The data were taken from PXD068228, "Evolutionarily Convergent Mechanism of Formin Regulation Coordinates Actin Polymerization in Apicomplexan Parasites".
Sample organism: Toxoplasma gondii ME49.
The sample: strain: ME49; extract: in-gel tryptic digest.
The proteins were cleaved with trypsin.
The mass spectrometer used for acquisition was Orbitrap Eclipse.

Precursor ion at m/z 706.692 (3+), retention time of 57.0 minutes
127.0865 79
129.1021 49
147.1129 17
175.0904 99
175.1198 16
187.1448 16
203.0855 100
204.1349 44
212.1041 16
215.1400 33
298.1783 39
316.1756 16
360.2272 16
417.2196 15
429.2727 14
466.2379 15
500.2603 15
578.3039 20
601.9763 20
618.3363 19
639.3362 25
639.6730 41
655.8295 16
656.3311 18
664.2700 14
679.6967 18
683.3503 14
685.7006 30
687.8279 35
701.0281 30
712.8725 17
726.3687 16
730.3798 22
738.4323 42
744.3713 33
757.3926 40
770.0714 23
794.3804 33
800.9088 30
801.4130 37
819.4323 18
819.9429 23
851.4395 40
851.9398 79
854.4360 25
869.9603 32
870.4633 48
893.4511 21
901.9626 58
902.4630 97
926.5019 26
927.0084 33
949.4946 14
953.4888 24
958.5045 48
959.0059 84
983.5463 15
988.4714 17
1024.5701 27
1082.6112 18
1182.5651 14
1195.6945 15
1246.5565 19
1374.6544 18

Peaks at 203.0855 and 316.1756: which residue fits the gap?
Taking the difference yields 113.0901, in agreement with leucine or isoleucine (L/I), residue mass 113.0841.

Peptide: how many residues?
Peptide length = 20 residues.

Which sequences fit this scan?
AMLTTLLKEEGHSEAM[Oxidation]GVGK [very high]

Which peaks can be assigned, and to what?
129.1021 = y(1)-H2O+ | 147.1129 = y(1)+ | 175.0904 = a(2)+ | 203.0855 = b(2)+ | 204.1349 = y(2)+ | 316.1756 = b(3)+ | 360.2272 = y(4)+ | 417.2196 = b(4)+ | 429.2727 = internal LTTL | 500.2603 = b(5)-H2O+ | 578.3039 = y(6)+ | 639.3362 = y(18)+++ | 639.6730 = y(18)+++ M+1 | 655.8295 = y(13)-CH4SO++ | 656.3311 = y(13)-CH4SO++ M+1 | 687.8279 = y(13)++ | 701.0281 = precursor-NH3+++ | 730.3798 = y(8)-CH4SO+ | 744.3713 = y(14)++ | 794.3804 = y(8)+ | 800.9088 = y(15)++ | 801.4130 = y(15)++ M+1 | 819.4323 = y(16)-CH4SO++ | 851.4395 = y(16)++ | 851.9398 = y(16)++ M+1 | 869.9603 = y(17)-CH4SO++ | 870.4633 = y(17)-CH4SO++ M+1 | 893.4511 = y(17)-NH3++ | 901.9626 = y(17)++ | 902.4630 = y(17)++ M+1 | 926.5019 = y(18)-CH4SO++ | 927.0084 = y(18)-CH4SO++ M+1 | 949.4946 = y(18)-H2O++ | 958.5045 = y(18)++ | 959.0059 = y(18)++ M+1 | 988.4714 = y(10)+ | 1246.5565 = y(12)+ | 1374.6544 = y(13)+